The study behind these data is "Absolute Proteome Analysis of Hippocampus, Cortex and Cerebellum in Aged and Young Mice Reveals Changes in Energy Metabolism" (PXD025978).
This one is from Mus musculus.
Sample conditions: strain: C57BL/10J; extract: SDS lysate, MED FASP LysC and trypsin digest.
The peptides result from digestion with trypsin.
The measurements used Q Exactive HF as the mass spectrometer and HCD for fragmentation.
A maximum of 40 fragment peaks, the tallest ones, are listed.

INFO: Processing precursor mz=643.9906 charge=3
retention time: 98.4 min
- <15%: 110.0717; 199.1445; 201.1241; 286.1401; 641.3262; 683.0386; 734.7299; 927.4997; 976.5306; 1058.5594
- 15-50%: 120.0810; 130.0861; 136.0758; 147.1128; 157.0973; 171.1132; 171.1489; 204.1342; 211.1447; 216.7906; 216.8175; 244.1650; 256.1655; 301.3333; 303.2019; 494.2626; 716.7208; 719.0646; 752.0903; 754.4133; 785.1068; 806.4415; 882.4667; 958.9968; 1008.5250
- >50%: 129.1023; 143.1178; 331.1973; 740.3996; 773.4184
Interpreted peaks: 147.1128 (y1 +K), 331.1973 (y3 +PS), 494.2626 (y4 +Y), 641.3262 (y5 +F), 754.4133 (y6 +I), 882.4667 (y7 +Q), 171.1132 (b2 +GI), 286.1401 (b3 +D), 129.1023 (y1-H2O), 130.0861 (y1-NH3), 157.0973 (y3-H2O 2+), 143.1178 (a2), 120.0810 (imm. F), 136.0758 (imm. Y)
Plausible peptides:
* GIDAADYQTIQIFYPSK: very strong
Formula: C89H132N20O28
Error: -1.0 ppm
Cleavages seen: 8 of 16
Organism: Mus musculus
Residues the ladder does not order: G1-I2, A4-I10, P15-S16